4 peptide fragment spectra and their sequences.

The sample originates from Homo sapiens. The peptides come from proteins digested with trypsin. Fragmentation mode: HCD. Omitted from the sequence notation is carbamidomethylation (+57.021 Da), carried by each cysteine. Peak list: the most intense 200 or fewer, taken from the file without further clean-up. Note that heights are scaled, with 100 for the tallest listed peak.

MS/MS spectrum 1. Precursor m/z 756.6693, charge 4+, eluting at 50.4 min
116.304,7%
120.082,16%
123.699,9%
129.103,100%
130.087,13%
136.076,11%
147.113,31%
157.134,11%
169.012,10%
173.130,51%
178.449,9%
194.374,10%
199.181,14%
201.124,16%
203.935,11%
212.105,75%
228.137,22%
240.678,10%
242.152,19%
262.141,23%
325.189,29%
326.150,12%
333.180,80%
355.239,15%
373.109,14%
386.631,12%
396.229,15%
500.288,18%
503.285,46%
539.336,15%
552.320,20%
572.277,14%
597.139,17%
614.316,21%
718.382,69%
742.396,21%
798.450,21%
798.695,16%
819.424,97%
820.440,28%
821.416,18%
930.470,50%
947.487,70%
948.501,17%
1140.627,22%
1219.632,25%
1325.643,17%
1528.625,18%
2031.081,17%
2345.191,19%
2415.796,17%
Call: ALKEENIQTLLINPNIATVQTSQGLADK selected as M+1
ID confidence: 0.90
Explained intensity: 67%; Cleavages seen: 9 of 27; Protein match: Multifunctional protein CAD (CAD, P27708); Species: Homo sapiens
Assignments:
- 129.103: y1-H2O
- 130.087: y1-NH3
- 147.113: y1
- 157.134: a2
- 173.130: internal TV-CO
- 201.124: internal TV
- 212.105: internal NP
- 228.137: internal NI
- 242.152: internal IQ
- 262.141: y2
- 325.189: internal INP
- 326.150: internal NPN
- 333.180: y3
- 396.229: internal PNIA
- 503.285: y5
- 614.316: y6-NH3
- 718.382: y7
- 798.450: b7
- 819.424: y8
- 930.470: y9-NH3
- 947.487: y9
- 1140.627: b10

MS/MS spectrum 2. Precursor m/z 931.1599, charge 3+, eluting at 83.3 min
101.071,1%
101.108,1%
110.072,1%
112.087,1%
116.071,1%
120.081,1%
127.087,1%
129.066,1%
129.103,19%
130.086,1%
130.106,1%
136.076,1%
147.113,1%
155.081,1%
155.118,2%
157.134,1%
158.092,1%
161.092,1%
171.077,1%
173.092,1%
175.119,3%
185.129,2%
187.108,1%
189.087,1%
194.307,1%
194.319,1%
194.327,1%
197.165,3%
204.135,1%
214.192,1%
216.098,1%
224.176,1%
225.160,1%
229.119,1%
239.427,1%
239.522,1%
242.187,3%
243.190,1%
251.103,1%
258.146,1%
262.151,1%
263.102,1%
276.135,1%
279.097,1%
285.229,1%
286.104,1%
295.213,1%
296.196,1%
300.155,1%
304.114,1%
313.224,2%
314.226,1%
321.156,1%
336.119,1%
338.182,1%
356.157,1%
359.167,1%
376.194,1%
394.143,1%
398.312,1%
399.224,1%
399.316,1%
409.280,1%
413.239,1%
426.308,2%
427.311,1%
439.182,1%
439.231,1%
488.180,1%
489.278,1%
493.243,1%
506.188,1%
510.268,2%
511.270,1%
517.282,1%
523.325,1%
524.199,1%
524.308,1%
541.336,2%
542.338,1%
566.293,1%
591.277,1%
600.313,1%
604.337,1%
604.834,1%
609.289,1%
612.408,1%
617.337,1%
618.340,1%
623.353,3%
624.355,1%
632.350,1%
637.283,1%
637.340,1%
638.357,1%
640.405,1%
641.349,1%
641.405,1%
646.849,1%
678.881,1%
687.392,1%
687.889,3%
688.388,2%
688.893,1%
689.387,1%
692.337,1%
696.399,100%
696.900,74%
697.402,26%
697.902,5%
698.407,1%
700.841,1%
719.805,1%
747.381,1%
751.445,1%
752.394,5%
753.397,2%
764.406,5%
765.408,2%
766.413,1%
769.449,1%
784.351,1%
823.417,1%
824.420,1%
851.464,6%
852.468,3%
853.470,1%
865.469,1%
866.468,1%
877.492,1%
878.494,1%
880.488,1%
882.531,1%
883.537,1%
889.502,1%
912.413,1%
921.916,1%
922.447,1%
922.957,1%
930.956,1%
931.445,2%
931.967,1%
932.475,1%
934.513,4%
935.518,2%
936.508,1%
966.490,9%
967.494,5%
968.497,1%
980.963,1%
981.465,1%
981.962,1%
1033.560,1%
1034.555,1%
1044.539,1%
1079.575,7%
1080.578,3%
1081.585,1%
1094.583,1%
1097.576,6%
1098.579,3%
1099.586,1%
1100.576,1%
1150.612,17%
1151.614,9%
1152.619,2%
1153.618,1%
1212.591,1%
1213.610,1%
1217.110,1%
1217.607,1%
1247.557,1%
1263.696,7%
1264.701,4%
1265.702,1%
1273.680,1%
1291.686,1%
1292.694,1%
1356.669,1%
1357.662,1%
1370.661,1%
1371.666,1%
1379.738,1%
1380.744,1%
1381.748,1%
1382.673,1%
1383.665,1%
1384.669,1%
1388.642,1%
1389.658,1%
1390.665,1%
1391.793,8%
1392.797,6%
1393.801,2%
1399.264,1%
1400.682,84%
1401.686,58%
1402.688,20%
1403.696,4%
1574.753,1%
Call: HLREYQDLLNVKMALDVEIATYR selected as M+1
ID confidence: 0.90
Explained intensity: 14%; Cleavages seen: 10 of 22; Protein match: Desmin (DES, P17661); Species: Homo sapiens
Assignments:
- 101.071: Imm-Q
- 101.108: Imm-K
- 110.072: Imm-H
- 112.087: Imm-R-NH3
- 136.076: Imm-Y
- 158.092: y1-NH3
- 175.119: y1
- 321.156: y2-NH3
- 338.182: y2
- 439.231: y3
- 493.243: y4-NH3
- 510.268: y4
- 511.270: y4 M+1
- 623.353: y5
- 624.355: y5 M+1
- 752.394: y6
- 753.397: y6 M+1
- 851.464: y7
- 852.468: y7 M+1
- 853.470: y7 M+2
- 966.490: y8
- 967.494: y8 M+1
- 968.497: y8 M+2
- 1079.575: y9
- 1080.578: y9 M+1
- 1081.585: y9 M+2
- 1150.612: y10
- 1151.614: y10 M+1
- 1152.619: y10 M+2
- 1153.618: y10 M+3

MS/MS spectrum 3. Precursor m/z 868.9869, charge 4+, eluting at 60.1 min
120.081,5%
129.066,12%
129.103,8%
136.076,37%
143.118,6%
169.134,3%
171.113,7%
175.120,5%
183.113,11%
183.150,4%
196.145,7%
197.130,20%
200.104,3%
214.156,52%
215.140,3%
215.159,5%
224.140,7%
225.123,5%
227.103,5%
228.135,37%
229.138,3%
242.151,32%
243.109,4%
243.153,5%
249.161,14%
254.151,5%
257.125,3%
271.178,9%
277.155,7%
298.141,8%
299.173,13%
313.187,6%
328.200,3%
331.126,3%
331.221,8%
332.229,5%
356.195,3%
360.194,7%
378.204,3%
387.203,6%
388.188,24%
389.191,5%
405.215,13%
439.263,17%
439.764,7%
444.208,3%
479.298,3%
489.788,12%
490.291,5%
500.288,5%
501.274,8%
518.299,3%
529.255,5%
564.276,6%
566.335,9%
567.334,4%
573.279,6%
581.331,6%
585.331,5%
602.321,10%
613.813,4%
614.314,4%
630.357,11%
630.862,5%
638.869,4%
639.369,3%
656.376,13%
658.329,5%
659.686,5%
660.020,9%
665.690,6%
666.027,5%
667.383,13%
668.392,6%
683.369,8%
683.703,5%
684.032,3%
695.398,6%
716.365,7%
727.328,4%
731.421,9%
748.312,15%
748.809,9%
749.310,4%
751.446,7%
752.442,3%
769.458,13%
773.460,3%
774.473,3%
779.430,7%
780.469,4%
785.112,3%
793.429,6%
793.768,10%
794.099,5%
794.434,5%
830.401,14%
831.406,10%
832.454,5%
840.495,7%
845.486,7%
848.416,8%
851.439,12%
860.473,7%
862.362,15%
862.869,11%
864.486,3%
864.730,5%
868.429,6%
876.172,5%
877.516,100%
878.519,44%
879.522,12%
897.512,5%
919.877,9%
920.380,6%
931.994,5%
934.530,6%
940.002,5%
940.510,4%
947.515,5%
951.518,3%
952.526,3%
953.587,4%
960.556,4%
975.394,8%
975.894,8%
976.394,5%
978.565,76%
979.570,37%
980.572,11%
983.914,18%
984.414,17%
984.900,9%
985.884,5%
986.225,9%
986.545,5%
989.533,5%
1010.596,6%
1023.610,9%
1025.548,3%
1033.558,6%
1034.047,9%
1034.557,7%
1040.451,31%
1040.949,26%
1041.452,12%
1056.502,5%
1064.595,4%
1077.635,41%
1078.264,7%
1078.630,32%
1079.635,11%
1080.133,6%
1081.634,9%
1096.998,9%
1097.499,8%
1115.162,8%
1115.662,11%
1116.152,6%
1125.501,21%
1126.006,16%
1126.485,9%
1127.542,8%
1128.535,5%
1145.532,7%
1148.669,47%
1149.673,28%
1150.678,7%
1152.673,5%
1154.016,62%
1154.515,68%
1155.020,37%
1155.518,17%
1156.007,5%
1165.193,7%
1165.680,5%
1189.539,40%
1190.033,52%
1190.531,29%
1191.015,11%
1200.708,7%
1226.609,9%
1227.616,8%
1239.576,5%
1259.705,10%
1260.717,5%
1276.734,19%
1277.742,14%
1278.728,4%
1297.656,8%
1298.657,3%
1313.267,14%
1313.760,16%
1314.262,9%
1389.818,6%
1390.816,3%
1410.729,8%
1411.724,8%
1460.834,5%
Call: QIYLTDNPEAVAIKLNQTALQAVTPITSFGKK
ID confidence: 0.90
Error: +6.0 ppm; Explained intensity: 54%; Cleavages seen: 18 of 31; Protein match: DCC-interacting protein 13-beta (APPL2, Q8NEU8); Species: Homo sapiens
Assignments:
- 120.081: Imm-F
- 129.103: y1-H2O
- 136.076: Imm-Y
- 143.118: internal AV-CO
- 171.113: internal AV
- 197.130: internal LT-H2O
- 200.104: internal QA
- 214.156: a2
- 215.140: internal LT
- 215.159: a2 M+1
- 224.140: b2-H2O
- 225.123: b2-NH3
- 227.103: internal PE
- 228.135: internal LN
- 229.138: internal LN M+1
- 242.151: b2
- 243.109: internal NQ
- 243.153: b2 M+1
- 249.161: internal IY-CO
- 277.155: internal IY
- 298.141: internal PEA
- 299.173: internal QAV
- 313.187: internal ALQ
- 331.126: internal TDN
- 332.229: y3
- 356.195: internal LNQ
- 360.194: internal YLT-H2O
- 378.204: internal YLT
- 387.203: b3-H2O
- 388.188: b3-NH3
- 389.191: b3-NH3 M+1
- 405.215: b3
- 439.263: y8^2
- 439.764: y8^2 M+1
- 444.208: internal LTDN
- 479.298: y4
- 489.788: y9^2
- 490.291: y9^2 M+1
- 500.288: b4-H2O
- 501.274: b4-NH3
- 518.299: b4
- 566.335: y5
- 567.334: y5 M+1
- 581.331: internal PEAVAI
- 602.321: b5-NH3
- 630.357: y12-NH3^2
- 630.862: y12-NH3^2 M+1
- 638.869: y12^2
- 639.369: y12^2 M+1
- 667.383: y6
- 668.392: y6 M+1
- 716.365: b6-H2O
- 780.469: y7
- 830.401: b7-H2O
- 831.406: b7-H2O M+1
- 845.486: y16^2
- 848.416: b7
- 864.486: p-H2O^4
- 864.730: p-NH3^4
- 877.516: y8
- 878.519: y8 M+1
- 879.522: y8 M+2
- 947.515: b17-H2O^2
- 960.556: y9-H2O
- 978.565: y9
- 979.570: y9 M+1
- 980.572: y9 M+2
- 985.884: y28^3
- 986.225: y28^3 M+1
- 1033.558: b19-H2O^2
- 1034.047: b19-NH3^2
- 1034.557: b19-NH3^2 M+1
- 1056.502: b9-H2O
- 1077.635: y10
- 1078.630: y10 M+1
- 1079.635: y10 M+2
- 1115.162: y21^2
- 1115.662: y21^2 M+1
- 1127.542: b10-H2O
- 1148.669: y11
- 1149.673: y11 M+1
- 1150.678: y11 M+2
- 1226.609: b11-H2O
- 1227.616: b11-H2O M+1
- 1259.705: y12-NH3
- 1260.717: y12-NH3 M+1
- 1276.734: y12
- 1277.742: y12 M+1
- 1297.656: b12-H2O
- 1298.657: b12-H2O M+1
- 1313.267: y25^2
- 1313.760: y25^2 M+1
- 1314.262: y25^2 M+2
- 1389.818: y13
- 1390.816: y13 M+1
- 1410.729: b13-H2O
- 1411.724: b13-H2O M+1
- 1460.834: y14

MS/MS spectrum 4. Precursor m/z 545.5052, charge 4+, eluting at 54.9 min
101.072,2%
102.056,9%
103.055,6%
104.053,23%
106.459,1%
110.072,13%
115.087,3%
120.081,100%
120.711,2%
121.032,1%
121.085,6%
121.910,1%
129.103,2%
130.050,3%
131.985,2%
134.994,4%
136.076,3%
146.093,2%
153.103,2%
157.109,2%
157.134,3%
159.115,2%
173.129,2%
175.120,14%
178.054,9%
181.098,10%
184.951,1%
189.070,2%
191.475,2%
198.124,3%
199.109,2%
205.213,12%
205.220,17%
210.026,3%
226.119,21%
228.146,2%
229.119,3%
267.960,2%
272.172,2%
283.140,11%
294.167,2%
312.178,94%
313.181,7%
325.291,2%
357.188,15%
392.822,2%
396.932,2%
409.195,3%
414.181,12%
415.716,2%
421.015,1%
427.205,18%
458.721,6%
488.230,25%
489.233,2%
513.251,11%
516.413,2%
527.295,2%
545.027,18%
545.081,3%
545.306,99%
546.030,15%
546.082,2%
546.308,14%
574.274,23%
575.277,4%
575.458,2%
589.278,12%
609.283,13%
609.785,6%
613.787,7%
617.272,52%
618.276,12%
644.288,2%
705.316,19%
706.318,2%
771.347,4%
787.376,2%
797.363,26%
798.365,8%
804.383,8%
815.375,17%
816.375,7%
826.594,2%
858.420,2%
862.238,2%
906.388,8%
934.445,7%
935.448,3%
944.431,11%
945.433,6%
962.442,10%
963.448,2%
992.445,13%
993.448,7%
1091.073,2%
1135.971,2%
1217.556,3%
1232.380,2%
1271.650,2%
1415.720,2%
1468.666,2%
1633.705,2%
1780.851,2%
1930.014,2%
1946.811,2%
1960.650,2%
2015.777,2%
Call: RAEMEPTFPQGMVMFN(+0.98)HR
ID confidence: 0.99
Error: +5.0 ppm; Explained intensity: 70%; Cleavages seen: 13 of 17; Protein match: Zinc finger protein 281 (ZNF281, Q9Y2X9); Species: Homo sapiens
Assignments:
- 101.072: Imm-Q
- 102.056: Imm-E
- 104.053: Imm-M
- 110.072: Imm-H
- 120.081: Imm-F
- 121.085: Imm-F M+1
- 157.109: y1-H2O
- 175.120: y1
- 181.098: internal PT-H2O
- 189.070: internal GM
- 198.124: internal PQ-CO
- 199.109: internal PT
- 226.119: internal PQ
- 228.146: b2
- 283.140: internal PQG
- 294.167: y2-H2O
- 312.178: y2
- 313.181: y2 M+1
- 357.188: b3
- 409.195: y3-H2O
- 414.181: internal PQGM
- 427.205: y3
- 488.230: b4
- 489.233: b4 M+1
- 513.251: internal PQGMV
- 574.274: y4
- 575.277: y4 M+1
- 589.278: a5
- 609.283: y10^2
- 609.785: y10^2 M+1
- 613.787: b11-H2O^2
- 617.272: b5
- 618.276: b5 M+1
- 644.288: internal PQGMVM
- 705.316: y5
- 706.318: y5 M+1
- 787.376: a7
- 797.363: b7-H2O
- 798.365: b7-H2O M+1
- 804.383: y6
- 815.375: b7
- 816.375: b7 M+1
- 934.445: a8
- 935.448: a8 M+1
- 944.431: b8-H2O
- 945.433: b8-H2O M+1
- 962.442: b8
- 963.448: b8 M+1
- 992.445: y8
- 993.448: y8 M+1
- 1217.556: y10